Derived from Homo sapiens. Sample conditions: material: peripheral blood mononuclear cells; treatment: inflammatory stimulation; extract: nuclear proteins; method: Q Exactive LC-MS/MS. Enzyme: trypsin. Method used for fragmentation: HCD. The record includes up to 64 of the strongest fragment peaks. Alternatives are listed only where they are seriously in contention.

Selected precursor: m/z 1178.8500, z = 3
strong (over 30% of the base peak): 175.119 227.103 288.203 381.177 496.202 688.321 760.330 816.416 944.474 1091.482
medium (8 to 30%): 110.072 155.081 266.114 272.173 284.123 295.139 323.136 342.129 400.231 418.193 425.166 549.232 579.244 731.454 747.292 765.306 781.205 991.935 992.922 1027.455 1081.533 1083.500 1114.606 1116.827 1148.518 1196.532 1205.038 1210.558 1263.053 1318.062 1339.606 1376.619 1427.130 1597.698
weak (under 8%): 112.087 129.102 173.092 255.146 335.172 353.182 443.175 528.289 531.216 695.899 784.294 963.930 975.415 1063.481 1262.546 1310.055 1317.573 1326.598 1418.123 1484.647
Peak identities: 175.119 is y1, 272.173 is y2, 400.231 is y3, 528.289 is y4, 688.321 is y5, 816.416 is y6, 944.474 is y7, 1081.533 is y8, 1339.606 is y10, 991.935 is y16²⁺, 1027.455 is y17²⁺, 1091.482 is y19²⁺, 1205.038 is y21²⁺, 1262.546 is y22²⁺, 1376.619 is y24²⁺, 1427.130 is y25²⁺, 1484.647 is y26²⁺, 1597.698 is y28²⁺, 1116.827 is y30³⁺, 284.123 is b3, 255.146 is y2-NH3, 1196.532 is y21-NH3²⁺, 1318.062 is y23-H2O²⁺, 1418.123 is y25-H2O²⁺, 266.114 is b3-H2O, 323.136 is b4-H2O, 549.232 is b6-H2O, 765.306 is b8-H2O, 155.081 is internal-GP, 227.103 is internal-PE, 342.129 is internal-PED, 381.177 is internal-PGPE, 443.175 is internal-PEDT, 496.202 is internal-PGPED, 110.072 is Imm-H, 112.087 is Imm-R-NH3, 1263.053 is y22²⁺ iso1
Sequence: EGPGPEDTVQ(+0.98)DNLGAAGAEEEQEEHQKC(+57.02)QQPR [leaning]; else EGPGPEDTVQDN(+0.98)LGAAGAEEEQEEHQKC(+57.02)QQPR [doubtful]
Positional isomers that this scan does not fully resolve.
Protein match: Lymphocyte-specific protein 1 (LSP1, P33241) | Taxon: Homo sapiens